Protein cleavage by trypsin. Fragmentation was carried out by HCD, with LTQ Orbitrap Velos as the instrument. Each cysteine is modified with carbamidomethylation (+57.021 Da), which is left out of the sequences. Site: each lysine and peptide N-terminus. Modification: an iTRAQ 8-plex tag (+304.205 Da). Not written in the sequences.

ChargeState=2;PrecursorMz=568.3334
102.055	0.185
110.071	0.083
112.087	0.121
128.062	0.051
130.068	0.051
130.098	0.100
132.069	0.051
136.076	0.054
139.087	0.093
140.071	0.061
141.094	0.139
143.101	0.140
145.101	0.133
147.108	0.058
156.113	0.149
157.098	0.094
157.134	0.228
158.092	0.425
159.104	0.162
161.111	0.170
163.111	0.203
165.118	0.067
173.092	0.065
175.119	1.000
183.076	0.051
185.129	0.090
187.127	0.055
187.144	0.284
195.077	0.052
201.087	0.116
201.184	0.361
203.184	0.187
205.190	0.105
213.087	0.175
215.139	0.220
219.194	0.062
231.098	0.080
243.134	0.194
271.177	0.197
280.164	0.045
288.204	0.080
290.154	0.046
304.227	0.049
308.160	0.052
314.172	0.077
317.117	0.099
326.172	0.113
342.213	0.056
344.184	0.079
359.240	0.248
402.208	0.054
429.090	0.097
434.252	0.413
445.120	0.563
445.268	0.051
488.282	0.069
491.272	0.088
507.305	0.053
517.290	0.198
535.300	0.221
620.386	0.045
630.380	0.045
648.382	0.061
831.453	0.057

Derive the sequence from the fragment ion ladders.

From precursor m/z 568.3334 and charge 2+, the neutral mass comes to 1134.652 Da.

y fragments, read from the C-terminus, starting with one water and one proton (19.018):
y1 175.119: +156.101 = R
y2 288.204: +113.085 = L/I
y3 359.240: +71.036 = A
y4 488.282: +129.042 = E
From the last y ion to the intact peptide (MH+): 647.38 = a stretch that the mass alone does not identify

Starting from a proton (1.007), the b series reads from the N-terminus:
b1 434.252: +433.245 = E with the terminal +304.21
b2 535.300: +101.048 = T
b3 648.382: +113.082 = L/I

The peptide ETIEALR is the match, with a theoretical mass of 1134.655 Da. The ladders do not distinguish L from I.

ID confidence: 0.99
Identified fragments: 102.06 is Imm-E; 112.09 is Imm-R-NH3; 158.09 is y(1)-NH3; 175.12 is y(1); 271.18 is y(2)-NH3; 288.20 is y(2); 314.17 is int(IEA); 326.17 is int(TIE-H2O); 342.21 is y(3)-NH3; 344.18 is int(TIE); 359.24 is y(3); 434.25 is b(1); 488.28 is y(4); 507.31 is a(2); 517.29 is b(2)-H2O; 535.30 is b(2); 620.39 is a(3); 630.38 is b(3)-H2O; 648.38 is b(3)